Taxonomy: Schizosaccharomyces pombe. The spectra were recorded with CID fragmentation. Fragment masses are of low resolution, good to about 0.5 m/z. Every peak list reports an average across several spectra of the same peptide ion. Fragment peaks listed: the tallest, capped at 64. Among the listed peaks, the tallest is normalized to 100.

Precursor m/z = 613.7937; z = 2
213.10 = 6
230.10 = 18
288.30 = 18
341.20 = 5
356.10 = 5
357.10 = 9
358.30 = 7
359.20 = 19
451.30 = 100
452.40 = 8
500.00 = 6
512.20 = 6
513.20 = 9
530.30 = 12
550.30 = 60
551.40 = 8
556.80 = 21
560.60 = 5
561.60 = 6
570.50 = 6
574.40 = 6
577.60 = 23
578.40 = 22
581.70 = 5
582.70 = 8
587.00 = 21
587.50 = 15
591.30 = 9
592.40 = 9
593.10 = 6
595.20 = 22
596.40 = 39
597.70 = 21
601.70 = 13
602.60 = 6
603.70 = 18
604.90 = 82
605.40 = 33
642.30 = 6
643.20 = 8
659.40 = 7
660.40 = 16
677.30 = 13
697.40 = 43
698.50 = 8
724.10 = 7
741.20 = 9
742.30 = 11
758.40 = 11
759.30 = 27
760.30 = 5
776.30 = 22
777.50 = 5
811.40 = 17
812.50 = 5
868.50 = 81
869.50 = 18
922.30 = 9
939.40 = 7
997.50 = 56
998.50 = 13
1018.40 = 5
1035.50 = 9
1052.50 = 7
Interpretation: NDEGNFVYLR
Estimated confidence: 99%
Could also be: -
Molecular formula: C54H79N15O18 | Calculated monoisotopic mass: 1225.5728 Da | Bond coverage: 9 of 9 | From protein: FACT complex subunit spt16 (spt16, O94267) | Protein's organism: Schizosaccharomyces pombe | Order not fixed by the main ion series: none
Peak identities:
  451.30 y3
  604.90 precursor-H2O^2
  868.50 y7
  550.30 y4
  997.50 y8
  697.40 y5
  759.30 b7-NH3
  776.30 b7
  556.80 y9^2
  359.20 b3
  869.50 y7+i
  288.30 y2
  230.10 b2
  811.40 y6
  998.50 y8+i
  677.30 b6
  530.30 b5
  758.40 b7-H2O
  922.30 b8-NH3
  1035.50 b9-NH3
  513.20 b5-NH3
  452.40 y3+i
  698.50 y5+i
  551.40 y4+i
  1052.50 b9
  939.40 b8
  659.40 b6-H2O
  213.10 b2-NH3
  512.20 b5-H2O
  760.30 b7-NH3+i
  812.50 y6+i
  341.20 b3-H2O